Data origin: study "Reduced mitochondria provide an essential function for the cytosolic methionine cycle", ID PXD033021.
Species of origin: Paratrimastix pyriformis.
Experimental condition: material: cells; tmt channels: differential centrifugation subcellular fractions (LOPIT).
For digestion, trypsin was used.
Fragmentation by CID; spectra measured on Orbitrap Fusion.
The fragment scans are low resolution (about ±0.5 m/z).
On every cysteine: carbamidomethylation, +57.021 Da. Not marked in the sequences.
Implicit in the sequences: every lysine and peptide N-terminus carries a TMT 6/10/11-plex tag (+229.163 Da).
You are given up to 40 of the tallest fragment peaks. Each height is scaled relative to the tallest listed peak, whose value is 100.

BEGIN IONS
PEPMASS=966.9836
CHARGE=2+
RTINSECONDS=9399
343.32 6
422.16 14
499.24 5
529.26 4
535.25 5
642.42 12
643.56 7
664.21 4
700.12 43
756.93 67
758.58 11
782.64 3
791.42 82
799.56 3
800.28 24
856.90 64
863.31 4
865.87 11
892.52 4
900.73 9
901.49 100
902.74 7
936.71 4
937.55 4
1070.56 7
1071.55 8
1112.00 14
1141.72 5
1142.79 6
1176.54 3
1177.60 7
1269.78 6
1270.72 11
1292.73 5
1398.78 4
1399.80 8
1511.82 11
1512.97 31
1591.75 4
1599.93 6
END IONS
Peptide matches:
1. IWLDPSEAQEISMAN, 0.90
Modifications: only the fixed ones
Error: +1.3 ppm
Share of listed intensity explained: 13%
Cleavages seen: 9 of 14
Protein: Ribosomal protein L19 (PAPYR_10548, A0ABQ8U7J0)
Position in protein: 2237-2251
Species: Paratrimastix pyriformis
Precursor neutral mass: 1931.953 Da
Specificity: one end was not made by the enzyme
Residues whose order the peaks leave open: P5-E7, S12-N15
Peak annotations:
ion	m/z
b1	343.32
y4	422.16
b2	529.26
y5	535.25
b3	642.42
y6	664.21
y8	863.31
b7	1070.56
b8	1141.72
y11	1176.54
b9	1269.78
b10	1398.78
b11	1511.82